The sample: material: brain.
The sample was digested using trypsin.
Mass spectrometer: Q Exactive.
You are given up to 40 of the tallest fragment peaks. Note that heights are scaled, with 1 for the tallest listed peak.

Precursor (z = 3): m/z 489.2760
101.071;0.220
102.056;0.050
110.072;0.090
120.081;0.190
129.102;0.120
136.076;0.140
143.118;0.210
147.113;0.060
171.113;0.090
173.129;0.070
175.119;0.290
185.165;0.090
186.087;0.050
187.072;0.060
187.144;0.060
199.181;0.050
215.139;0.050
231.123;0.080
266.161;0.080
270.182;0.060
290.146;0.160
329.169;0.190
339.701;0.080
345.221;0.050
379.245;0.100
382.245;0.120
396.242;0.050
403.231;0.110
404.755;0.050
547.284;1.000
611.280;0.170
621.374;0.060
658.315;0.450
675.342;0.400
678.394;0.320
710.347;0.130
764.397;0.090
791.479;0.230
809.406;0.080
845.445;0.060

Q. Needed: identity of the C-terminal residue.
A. Arginine (R)

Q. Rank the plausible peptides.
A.
* KHIIEGLQGSLDR: firm

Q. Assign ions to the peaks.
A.
imm. Q	101.071
imm. E	102.056
imm. H	110.072
GL-CO internal	143.118
GL internal	171.113
y1	175.119
QG internal	186.087
EG internal	187.072
b2	266.161
y2	290.146
y6-H2O++	329.169
b6++	339.701
b3	379.245
b7++	396.242
y3	403.231
y5	547.284
b5	621.374
y6-NH3	658.315
y6	675.342
b6	678.394
b7	791.479
y8	845.445